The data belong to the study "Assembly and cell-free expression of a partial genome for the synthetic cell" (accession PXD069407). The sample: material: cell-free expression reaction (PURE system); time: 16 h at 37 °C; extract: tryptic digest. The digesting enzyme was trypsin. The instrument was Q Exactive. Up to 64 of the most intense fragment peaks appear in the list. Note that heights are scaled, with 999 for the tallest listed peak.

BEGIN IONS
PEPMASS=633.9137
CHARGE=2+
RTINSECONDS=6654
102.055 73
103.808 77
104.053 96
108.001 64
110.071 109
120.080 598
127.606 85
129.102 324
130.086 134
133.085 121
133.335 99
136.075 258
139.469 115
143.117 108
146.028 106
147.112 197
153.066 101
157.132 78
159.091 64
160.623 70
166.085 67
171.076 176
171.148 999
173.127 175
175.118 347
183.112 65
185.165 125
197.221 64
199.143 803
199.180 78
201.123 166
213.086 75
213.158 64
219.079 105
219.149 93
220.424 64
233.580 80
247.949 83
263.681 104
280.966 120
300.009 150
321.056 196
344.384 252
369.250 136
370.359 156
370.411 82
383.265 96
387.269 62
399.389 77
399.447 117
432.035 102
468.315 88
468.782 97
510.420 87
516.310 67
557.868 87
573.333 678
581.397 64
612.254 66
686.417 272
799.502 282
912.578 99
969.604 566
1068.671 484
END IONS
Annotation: y1 +R 175.118 | y3 +VI 387.269 | y4 +E 516.310 | y5 +G 573.333 | y6 +L 686.417 | y7 +L 799.502 | y8 +L 912.578 | y9 +G 969.604 | y10 +V 1068.671 | b2 +VV 199.143 | b5 +VGL 468.315 | b6 +L 581.397 | a2 171.148 | VI-CO internal 185.165 | VI internal 213.158 | VVGL internal 369.250 | VGLL internal 383.265 | immonium E 102.055
Likeliest peptide: VVVGLLLGEVIR
Estimated confidence: high
Chemical formula: C59H107N15O15
Theoretical neutral mass: 1265.8071 Da
Precursor error: +4.5 ppm
Protein match: Trigger factor (tig, P0A851)
Position in protein: 345-356
Neutral mass: 1265.813 Da